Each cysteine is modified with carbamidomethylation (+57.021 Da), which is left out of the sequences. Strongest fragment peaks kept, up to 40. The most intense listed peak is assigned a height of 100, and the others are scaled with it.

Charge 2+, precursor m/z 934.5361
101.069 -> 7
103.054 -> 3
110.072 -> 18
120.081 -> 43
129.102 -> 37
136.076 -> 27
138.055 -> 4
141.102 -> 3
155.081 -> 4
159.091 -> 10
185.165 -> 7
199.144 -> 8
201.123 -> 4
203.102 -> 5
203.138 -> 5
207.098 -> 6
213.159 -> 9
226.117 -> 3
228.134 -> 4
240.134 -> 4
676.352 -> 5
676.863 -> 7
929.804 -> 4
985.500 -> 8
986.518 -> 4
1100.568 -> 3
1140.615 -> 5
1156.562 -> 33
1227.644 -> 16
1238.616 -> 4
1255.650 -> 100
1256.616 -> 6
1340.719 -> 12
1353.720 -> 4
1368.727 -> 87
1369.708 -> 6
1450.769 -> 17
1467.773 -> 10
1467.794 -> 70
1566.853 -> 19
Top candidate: DPENFRLLGNVLVVVLA
Est. probability: 0.90
Next best: none in contention
Intensity explained: 70%
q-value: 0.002
Protein match: Hemoglobin fetal subunit beta (P02081)
Observed mass: 1867.058 Da
Fragment annotation: y2 (203.138), b8 (985.500), b10 (1156.562), b11 (1255.650), b12 (1368.727), b13 (1467.794), b14 (1566.853), b11-NH3 (1238.616), b12-NH3 2+ (676.352), b13-NH3 (1450.769), a11 (1227.644), a12 (1340.719), internal-VL-CO (185.165), internal-VV (199.144), internal-VL (213.159), immonium F (120.081)

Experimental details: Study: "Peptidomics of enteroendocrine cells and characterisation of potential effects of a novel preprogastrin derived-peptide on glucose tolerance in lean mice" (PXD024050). Source organism: Mus musculus. Undigested sample; no protease applied. Mass spectrometer: Q Exactive.